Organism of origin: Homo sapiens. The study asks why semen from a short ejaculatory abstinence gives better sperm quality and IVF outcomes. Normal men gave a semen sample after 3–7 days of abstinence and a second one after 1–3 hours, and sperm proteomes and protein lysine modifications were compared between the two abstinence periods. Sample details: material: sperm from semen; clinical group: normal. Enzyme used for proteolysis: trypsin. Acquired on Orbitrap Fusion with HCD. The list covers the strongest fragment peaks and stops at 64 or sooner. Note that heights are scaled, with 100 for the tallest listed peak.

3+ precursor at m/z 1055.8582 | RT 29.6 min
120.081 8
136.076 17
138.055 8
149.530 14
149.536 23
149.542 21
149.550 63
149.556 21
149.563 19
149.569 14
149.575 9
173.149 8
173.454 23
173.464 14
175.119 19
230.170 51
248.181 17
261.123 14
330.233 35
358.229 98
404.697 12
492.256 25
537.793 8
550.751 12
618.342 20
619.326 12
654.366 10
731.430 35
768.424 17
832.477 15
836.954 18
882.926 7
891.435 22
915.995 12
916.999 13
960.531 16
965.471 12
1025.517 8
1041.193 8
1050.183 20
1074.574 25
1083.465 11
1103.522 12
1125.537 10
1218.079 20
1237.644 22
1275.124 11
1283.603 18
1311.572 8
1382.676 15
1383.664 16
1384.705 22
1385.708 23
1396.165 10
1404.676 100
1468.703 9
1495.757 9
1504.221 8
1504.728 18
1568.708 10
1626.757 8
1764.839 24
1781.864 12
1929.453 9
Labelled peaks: 175.119 y1, 492.256 y4, 404.697 y6++, 550.751 y8++, 1781.864 y15, 891.435 y15++, 1103.522 y18++, 1218.079 y20++, 1404.676 y23++, 358.229 b1, 618.342 b3, 731.430 b4, 832.477 b5, 960.531 b6, 1074.574 b7, 1237.644 b8, 1384.705 b9, 1083.465 y8-NH3, 1311.572 y10-NH3, 1568.708 y13-NH3, 1764.839 y15-NH3, 882.926 y15-NH3++, 1396.165 y23-NH3++, 330.233 a1, 1050.183 precursor-NH3+++, 261.123 int(PY), 120.081 immonium F, 136.076 immonium Y, 230.170 cleaved tag, 1385.708 b9 isotope
Sequence: [TMT6plex]-QPYITQNYFPVGTVVEYEC[Carbamidomethyl]RPGYR, probability 99%
Chemical formula: C142[13C]4H214N35[15N]O41S
Calculated monoisotopic mass: 3164.5592 Da
Precursor error: -2.0 ppm
Explained intensity: 59%
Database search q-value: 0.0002
Source protein: Complement decay-accelerating factor (CD55, P08174)
Position in protein: 111-134
Protein's organism: Homo sapiens